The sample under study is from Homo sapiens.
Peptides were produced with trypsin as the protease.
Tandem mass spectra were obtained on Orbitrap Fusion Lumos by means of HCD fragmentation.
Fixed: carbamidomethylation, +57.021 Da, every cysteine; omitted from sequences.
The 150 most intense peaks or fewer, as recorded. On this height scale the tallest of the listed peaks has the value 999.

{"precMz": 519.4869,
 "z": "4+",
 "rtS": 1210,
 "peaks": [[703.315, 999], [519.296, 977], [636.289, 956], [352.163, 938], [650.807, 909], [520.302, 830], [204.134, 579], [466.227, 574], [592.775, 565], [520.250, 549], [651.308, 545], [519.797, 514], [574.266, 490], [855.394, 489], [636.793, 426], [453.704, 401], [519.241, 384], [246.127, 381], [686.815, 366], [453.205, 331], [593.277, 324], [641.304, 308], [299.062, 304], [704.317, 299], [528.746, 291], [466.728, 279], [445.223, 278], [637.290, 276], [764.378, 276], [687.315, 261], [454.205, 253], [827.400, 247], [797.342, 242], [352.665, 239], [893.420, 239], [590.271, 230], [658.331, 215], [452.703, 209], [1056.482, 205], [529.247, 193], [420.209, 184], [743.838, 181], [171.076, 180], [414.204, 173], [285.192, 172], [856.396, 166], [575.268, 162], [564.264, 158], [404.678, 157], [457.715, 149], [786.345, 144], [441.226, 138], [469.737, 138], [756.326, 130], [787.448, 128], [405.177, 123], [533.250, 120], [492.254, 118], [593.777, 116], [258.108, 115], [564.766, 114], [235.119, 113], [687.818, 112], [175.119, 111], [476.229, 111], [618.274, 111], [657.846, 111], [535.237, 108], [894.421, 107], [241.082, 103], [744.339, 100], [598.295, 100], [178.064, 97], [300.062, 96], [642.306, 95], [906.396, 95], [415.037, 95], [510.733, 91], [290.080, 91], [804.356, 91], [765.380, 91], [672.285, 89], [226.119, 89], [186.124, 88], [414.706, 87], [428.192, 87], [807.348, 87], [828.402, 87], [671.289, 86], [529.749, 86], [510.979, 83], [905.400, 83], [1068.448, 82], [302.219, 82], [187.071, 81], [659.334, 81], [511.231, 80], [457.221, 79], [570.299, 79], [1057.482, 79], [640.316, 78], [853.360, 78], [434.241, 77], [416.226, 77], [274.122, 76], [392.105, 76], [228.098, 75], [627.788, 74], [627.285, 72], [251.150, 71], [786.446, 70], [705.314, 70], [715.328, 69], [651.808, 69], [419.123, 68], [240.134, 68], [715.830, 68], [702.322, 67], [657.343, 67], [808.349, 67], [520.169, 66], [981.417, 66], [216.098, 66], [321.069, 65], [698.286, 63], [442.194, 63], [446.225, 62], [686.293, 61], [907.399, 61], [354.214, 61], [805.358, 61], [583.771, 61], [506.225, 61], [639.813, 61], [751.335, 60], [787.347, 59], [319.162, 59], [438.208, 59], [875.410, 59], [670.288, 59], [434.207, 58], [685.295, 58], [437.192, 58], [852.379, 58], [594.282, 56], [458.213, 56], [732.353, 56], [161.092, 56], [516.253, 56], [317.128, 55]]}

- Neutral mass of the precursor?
  The neutral mass is 2073.918 Da, from (m/z − 1.00728) × 4.

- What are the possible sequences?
  KGVCEETSGAYEKTDTDGK
Certainty: very high

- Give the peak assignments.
    204.134 y2
  319.162 y3
  420.209 y4
  535.237 y5
  636.289 y6
  764.378 y7
  893.420 y8
  1056.482 y9
  528.746 y9^2
  564.264 y10^2
  592.775 y11^2
  686.815 y13^2
  751.335 y14^2
  186.124 b2
  285.192 b3
  445.223 b4
  574.266 b5
  804.356 b7
  618.274 y6-18
  875.410 y8-18
  438.208 y8-18^2
  583.771 y11-18^2
  627.285 y12-18^2
  807.348 y15-17^2
  428.192 b4-17
  685.295 b6-18
  786.345 b7-18
  437.192 b8-18^2
  216.098 internal SGA
  290.080 internal CE
  317.128 internal GVC
  419.123 internal CEE
  446.225 internal KTDT
  520.169 internal CEET
  529.247 y9^2 iso1
  529.749 y9^2 iso2
  564.766 y10^2 iso1
  575.268 b5 iso1
  593.277 y11^2 iso1
  593.777 y11^2 iso2
  594.282 y11^2 iso3
  627.788 y12-18^2 iso1
  637.290 y6 iso1
  687.315 y13^2 iso1
  687.818 y13^2 iso2
  765.380 y7 iso1
  787.347 b7-18 iso1
  805.358 b7 iso1
  894.421 y8 iso1
  1057.482 y9 iso1

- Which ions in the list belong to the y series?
  y2, y3, y4, y5, y6, y7, y8, y9, y10, y11, y13 and y14.

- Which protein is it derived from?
  Protein AMBP (AMBP, P02760), residues 88 to 106.

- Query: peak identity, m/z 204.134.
  The ion observed at m/z 204.134 is y2. It represents the last 2 residues (GK), charge 1+.